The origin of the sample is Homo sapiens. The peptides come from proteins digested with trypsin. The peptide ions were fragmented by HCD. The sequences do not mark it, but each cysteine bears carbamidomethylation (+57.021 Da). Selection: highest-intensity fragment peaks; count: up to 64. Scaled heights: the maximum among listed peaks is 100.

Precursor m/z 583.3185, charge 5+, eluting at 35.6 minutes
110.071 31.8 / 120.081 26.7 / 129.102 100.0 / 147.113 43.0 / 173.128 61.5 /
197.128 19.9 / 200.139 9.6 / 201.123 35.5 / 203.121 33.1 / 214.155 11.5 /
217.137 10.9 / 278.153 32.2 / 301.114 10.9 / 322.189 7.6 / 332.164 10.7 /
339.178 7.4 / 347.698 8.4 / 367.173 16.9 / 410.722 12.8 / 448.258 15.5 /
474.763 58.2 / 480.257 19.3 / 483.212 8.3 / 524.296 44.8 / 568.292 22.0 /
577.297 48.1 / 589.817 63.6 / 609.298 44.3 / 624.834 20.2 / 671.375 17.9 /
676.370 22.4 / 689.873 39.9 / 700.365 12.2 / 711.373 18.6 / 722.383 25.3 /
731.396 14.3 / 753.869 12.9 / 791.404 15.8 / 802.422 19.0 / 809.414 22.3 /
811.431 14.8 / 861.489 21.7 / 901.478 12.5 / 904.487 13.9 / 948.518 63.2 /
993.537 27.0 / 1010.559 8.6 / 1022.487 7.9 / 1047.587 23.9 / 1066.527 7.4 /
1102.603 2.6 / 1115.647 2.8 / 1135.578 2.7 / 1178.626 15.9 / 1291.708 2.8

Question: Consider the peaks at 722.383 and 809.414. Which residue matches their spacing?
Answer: The interval measures 87.031 and matches serine (S), residue mass 87.032.

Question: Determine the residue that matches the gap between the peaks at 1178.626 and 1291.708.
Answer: Gap 113.082: leucine or isoleucine (L/I), residue mass 113.084.

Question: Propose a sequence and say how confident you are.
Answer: TGAHLELSLAKDQGLSIMVSGKLDAVMK
Assignment confidence: 99%

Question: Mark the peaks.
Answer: 147.113 y1; 278.153 y2; 448.258 y4; 676.370 y6; 861.489 y8; 948.518 y9; 474.763 y9++; 1047.587 y10; 524.296 y10++; 1178.626 y11; 589.817 y11++; 1291.708 y12; 689.873 y13++; 367.173 b4; 480.257 b5; 609.298 b6; 722.383 b7; 809.414 b8; 993.537 b10; 711.373 b14++; 811.431 b16++; 129.102 y1-H2O; 791.404 b8-H2O; 904.487 b9-H2O; 802.422 b16-H2O++; 339.178 a4; 173.128 internal-LS-CO; 200.139 internal-AK; 201.123 internal-LS; 301.114 internal-DQG; 322.189 internal-AHL; 332.164 internal-SIM; 110.071 Imm-H

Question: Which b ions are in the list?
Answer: b4, b5, b6, b7, b8, b10, b14 and b16.